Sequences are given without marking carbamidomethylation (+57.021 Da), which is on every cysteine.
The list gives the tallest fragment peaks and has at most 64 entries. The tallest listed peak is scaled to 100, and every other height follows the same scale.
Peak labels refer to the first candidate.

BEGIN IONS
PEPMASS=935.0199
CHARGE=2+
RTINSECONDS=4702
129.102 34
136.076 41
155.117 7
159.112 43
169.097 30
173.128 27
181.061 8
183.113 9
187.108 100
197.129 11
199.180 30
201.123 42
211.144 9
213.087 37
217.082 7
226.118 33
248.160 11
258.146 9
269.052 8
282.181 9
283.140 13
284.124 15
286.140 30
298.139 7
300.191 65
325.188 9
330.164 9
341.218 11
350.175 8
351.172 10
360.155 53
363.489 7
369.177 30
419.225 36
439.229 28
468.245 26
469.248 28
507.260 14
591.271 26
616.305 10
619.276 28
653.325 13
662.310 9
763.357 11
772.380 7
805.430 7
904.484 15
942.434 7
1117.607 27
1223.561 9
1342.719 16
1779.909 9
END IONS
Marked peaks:
248.160 y2
805.430 y7
1117.607 y11
1342.719 y13
187.108 b2
300.191 b3
129.102 y1-18
169.097 b2-18
282.181 b3-18
159.112 a2
283.140 internal PQG
325.188 internal LNP
330.164 internal DTI
341.218 internal LLN
439.229 internal PQGGV
Shortlist:
#1 SVLLNPQGGVVDDTIITK (fairly confident, 90%)
Calculated mass: 1868.0255 Da
Error: -0.1 ppm
Explained intensity: 38%
Cleavages seen: 6 of 17
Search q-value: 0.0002
Taxon: Saccharomyces cerevisiae
Cleavage: one end was not made by the enzyme

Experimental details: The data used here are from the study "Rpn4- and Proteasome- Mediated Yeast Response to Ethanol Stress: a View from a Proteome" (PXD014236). Taxonomy: Saccharomyces cerevisiae. Baker's yeast strains (wild type, RPN4 deletion, and reduced-proteasome PRE1 promoter mutant) were exposed briefly to ethanol. The proteomes were compared to see how the ubiquitin-proteasome system and Rpn4 shape the ethanol stress response. Experimental condition: medium: YPD. Proteins were subjected to digestion with trypsin. Mass spectrometer: Q Exactive HF.